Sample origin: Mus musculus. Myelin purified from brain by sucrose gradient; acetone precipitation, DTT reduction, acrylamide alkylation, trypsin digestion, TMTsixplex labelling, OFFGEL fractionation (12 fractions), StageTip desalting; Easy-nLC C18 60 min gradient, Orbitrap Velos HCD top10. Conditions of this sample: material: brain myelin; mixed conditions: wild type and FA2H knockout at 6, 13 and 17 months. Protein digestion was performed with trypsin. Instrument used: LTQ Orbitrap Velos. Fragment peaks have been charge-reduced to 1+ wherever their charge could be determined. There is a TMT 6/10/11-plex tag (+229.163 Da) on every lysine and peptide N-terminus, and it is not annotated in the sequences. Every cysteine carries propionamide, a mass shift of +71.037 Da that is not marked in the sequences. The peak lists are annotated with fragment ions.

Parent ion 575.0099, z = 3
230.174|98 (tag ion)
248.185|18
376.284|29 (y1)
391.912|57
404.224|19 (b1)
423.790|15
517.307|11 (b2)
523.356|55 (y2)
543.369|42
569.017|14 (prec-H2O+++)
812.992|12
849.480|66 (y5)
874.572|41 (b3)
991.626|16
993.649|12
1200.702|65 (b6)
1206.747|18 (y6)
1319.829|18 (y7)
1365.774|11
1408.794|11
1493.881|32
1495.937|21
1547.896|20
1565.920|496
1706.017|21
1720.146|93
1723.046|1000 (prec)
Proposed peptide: CIKPNDFK
Confidence: 90%
Modifications: only the fixed ones | Elemental formula: C70[13C]12H134N15[15N]3O19S | Calculated monoisotopic mass: 1722.0107 Da | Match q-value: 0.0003 | Protein's organism: Mus musculus | Neutral mass: 1722.008 Da | Stretches of unproven order: P4-D6